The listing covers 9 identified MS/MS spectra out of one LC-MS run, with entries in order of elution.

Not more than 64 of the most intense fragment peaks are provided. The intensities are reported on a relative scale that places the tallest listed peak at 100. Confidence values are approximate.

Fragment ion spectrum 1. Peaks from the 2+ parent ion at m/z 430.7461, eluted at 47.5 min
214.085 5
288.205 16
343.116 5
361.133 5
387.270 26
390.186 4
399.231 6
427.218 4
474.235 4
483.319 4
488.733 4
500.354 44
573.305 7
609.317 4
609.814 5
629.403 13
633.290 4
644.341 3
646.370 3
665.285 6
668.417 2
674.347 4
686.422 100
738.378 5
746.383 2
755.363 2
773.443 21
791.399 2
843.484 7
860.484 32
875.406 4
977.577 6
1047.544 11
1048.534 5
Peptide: SSGELVIR
Confidence in the match: high, 99%
Alternative assignments: none close
Observed mass: 859.478 Da
Stretches of unproven order: I7-R8
Identified fragments: 214.085 -> b3-H2O | 288.205 -> y2 | 361.133 -> b4 | 387.270 -> y3 | 483.319 -> y4-NH3 | 500.354 -> y4 | 629.403 -> y5 | 668.417 -> y6-H2O | 686.422 -> y6 | 773.443 -> y7 | 860.484 -> prec

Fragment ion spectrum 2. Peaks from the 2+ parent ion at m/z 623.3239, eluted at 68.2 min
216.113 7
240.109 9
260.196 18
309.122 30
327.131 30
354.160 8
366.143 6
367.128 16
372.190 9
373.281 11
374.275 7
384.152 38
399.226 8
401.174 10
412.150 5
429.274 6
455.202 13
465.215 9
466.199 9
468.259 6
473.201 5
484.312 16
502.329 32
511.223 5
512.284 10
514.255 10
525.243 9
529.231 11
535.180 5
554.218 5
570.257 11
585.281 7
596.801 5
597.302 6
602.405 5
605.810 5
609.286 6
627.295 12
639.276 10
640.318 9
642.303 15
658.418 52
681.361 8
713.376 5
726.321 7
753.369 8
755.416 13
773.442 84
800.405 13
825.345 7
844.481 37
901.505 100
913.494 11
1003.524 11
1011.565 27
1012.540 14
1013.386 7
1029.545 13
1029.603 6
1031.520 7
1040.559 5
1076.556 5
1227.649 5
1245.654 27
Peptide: ESQGADGVELIK
Confidence in the match: high, 99%
Alternative assignments: none close
Observed mass: 1244.633 Da
Stretches of unproven order: E1-S2, G7-V8, I11-K12
Identified fragments: 260.196 -> y2 | 327.131 -> b3-H2O | 373.281 -> y3 | 384.152 -> b4-H2O | 399.226 -> int(GVEL) | 473.201 -> b5 | 484.312 -> y4-H2O | 502.329 -> y4 | 658.418 -> y6 | 755.416 -> y7-H2O | 773.442 -> y7 | 844.481 -> y8 | 901.505 -> y9 | 1011.565 -> y10-H2O | 1012.540 -> y10-NH3 | 1029.545 -> y10

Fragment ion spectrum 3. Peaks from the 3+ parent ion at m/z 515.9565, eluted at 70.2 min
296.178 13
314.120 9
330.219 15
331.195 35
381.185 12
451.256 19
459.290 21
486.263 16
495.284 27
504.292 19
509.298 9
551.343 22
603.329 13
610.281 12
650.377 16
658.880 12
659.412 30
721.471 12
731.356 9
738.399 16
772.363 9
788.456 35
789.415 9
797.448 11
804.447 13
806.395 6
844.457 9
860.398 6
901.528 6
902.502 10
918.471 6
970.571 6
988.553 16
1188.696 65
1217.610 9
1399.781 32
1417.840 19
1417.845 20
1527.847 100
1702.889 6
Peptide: AGTQSLSLESLKPSK
Confidence in the match: high, 99%
Alternative assignments: none close
Observed mass: 1544.848 Da
Stretches of unproven order: A1-T3, S5-L6, S10-L11, P13-K15
Identified fragments: 331.195 -> y3 | 459.290 -> y4 | 658.880 -> y12++ | 659.412 -> y6 | 788.456 -> y7 | 901.528 -> y8 | 970.571 -> y9-H2O | 988.553 -> y9 | 1188.696 -> y11 | 1399.781 -> y13-H2O

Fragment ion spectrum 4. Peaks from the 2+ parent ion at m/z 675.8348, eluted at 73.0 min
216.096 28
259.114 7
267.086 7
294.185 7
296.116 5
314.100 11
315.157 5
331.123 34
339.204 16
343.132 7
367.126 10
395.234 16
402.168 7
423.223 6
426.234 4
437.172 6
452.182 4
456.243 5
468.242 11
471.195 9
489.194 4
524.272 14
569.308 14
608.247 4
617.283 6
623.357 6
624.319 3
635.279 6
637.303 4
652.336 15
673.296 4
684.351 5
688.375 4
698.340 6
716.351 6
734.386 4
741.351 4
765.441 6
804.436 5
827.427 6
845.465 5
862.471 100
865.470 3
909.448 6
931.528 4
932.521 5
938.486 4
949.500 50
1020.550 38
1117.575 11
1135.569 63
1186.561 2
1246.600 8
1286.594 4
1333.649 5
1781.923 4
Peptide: SQDASPLQETFK
Confidence in the match: high, 99%
Alternative assignments: none close
Observed mass: 1349.655 Da
Stretches of unproven order: S1-Q2, P6-L7, F11-K12
Identified fragments: 216.096 -> b2 | 294.185 -> y2 | 314.100 -> b3-NH3 | 331.123 -> b3 | 339.204 -> int(PLQ) | 395.234 -> y3 | 402.168 -> b4 | 423.223 -> y7-NH3++ | 426.234 -> int(SPLQ) | 489.194 -> b5 | 524.272 -> y4 | 652.336 -> y5 | 862.471 -> y7 | 949.500 -> y8 | 1020.550 -> y9 | 1117.575 -> y10-H2O | 1135.569 -> y10 | 1186.561 -> b11-H2O | 1246.600 -> y11-NH3

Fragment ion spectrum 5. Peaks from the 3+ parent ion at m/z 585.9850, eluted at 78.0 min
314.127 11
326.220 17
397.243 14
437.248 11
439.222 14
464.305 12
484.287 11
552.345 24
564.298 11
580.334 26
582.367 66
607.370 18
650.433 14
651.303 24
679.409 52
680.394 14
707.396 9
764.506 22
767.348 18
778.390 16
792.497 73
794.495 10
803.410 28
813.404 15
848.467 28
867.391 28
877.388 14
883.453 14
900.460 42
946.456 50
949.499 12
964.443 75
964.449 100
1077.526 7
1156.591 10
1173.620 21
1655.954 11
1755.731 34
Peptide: VSGKPIPLPTDSM(ox)ELR
Confidence in the match: fairly high, 90%
Alternative assignments: none close
Observed mass: 1754.933 Da
Stretches of unproven order: V1-I6, T10-R16
Identified fragments: 582.367 -> b6 | 679.409 -> b7 | 764.506 -> a8 | 792.497 -> b8 | 867.391 -> y7 | 964.443 -> y8 | 1077.526 -> y9

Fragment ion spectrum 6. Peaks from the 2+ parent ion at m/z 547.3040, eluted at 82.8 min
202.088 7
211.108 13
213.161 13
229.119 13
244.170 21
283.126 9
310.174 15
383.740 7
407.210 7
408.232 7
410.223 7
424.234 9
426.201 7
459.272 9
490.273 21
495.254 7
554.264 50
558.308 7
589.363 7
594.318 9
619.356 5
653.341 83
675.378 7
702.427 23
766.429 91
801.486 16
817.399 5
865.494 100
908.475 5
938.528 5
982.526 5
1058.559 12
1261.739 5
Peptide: EVVLVM(ox)YPK
Confidence in the match: high, 99%
Alternative assignments: none close
Observed mass: 1092.593 Da
Stretches of unproven order: E1-V2, M6-Y7, P8-K9
Identified fragments: 211.108 -> b2-H2O | 213.161 -> int(VL) | 229.119 -> b2 | 244.170 -> y2 | 310.174 -> b3-H2O | 459.272 -> int(VLVM(ox)) | 490.273 -> y4-CH4SO | 554.264 -> y4 | 653.341 -> y5 | 702.427 -> y6-CH4SO | 766.429 -> y6 | 865.494 -> y7

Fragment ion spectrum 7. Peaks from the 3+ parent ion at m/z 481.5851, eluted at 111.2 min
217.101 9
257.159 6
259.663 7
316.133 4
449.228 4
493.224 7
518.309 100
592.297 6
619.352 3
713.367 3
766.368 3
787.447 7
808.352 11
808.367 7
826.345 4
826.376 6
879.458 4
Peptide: ITDYVM(ox)SVPFVR
Confidence in the match: fairly high, 90%
Alternative assignments: none close
Observed mass: 1441.733 Da
Stretches of unproven order: I1-Y4, M6-S7, P9-R12
Identified fragments: 257.159 -> y2-NH3 | 259.663 -> y4++ | 493.224 -> b4 | 518.309 -> y4 | 592.297 -> b5 | 787.447 -> y7-CH4SO | 808.352 -> b7-H2O | 826.376 -> b7

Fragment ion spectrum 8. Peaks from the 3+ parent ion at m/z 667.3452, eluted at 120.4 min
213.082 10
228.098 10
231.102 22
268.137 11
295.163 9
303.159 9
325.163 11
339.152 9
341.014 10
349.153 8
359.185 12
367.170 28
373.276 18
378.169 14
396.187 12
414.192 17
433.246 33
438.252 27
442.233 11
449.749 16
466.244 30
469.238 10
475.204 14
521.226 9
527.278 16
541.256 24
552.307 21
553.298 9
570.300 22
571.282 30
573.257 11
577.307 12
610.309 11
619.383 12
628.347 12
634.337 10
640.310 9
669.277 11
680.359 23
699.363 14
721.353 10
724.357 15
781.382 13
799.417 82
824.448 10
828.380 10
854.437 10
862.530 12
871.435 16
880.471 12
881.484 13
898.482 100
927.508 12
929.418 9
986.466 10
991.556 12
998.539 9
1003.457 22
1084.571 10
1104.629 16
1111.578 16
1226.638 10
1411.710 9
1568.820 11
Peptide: SVSSALTENGGVVTQHPLGF
Confidence in the match: fairly high, 90%
Alternative assignments: none close
Observed mass: 1999.014 Da
Stretches of unproven order: S1-A5, L6-N9, T14-Q15, P17-F20
Identified fragments: 414.192 -> b5-H2O | 433.246 -> y4 | 449.749 -> y8++ | 466.244 -> int(VTQH) | 527.278 -> b6-H2O | 570.300 -> y5 | 799.417 -> y7 | 880.471 -> y8-H2O | 898.482 -> y8 | 929.418 -> b10-NH3 | 1003.457 -> b11 | 1111.578 -> y11 | 1568.820 -> y15

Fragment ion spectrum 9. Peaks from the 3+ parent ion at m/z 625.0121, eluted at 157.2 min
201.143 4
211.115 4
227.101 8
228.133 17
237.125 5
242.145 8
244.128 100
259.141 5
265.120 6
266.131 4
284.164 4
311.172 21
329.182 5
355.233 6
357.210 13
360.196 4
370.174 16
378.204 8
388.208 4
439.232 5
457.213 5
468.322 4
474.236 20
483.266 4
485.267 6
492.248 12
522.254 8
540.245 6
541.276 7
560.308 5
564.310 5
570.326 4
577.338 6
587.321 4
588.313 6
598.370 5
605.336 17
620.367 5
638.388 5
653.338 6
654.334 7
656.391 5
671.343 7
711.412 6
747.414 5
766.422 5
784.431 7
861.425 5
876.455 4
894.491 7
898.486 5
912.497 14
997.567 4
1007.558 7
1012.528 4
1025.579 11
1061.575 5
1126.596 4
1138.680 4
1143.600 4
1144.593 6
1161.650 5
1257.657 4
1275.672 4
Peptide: NITYLPSGQSTLLQLPQ
Confidence in the match: high, 99%
Alternative assignments: none close
Observed mass: 1872.014 Da
Stretches of unproven order: N1-I2, P6-L12, P16-Q17
Identified fragments: 227.101 -> y2-NH3 | 228.133 -> b2 | 237.125 -> int(TY-CO) | 244.128 -> y2 | 265.120 -> int(TY) | 311.172 -> b3-H2O | 329.182 -> b3 | 355.233 -> int(LLQ) | 357.210 -> y3 | 370.174 -> int(PSGQ) | 378.204 -> int(ITY) | 474.236 -> b4-H2O | 485.267 -> y4 | 492.248 -> b4 | 577.338 -> a5 | 587.321 -> b5-H2O | 588.313 -> b5-NH3 | 605.336 -> b5 | 1257.657 -> b12-H2O | 1275.672 -> b12

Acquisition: The sample material stems from Xenopus laevis. Sample details: material: chromatin immunoprecipitate from sperm nuclei replicated in egg extract; extract: formaldehyde cross-linked chromatin immunoprecipitation, in-gel tryptic digest. The protease used was trypsin. Spectra were acquired on TripleTOF 4600.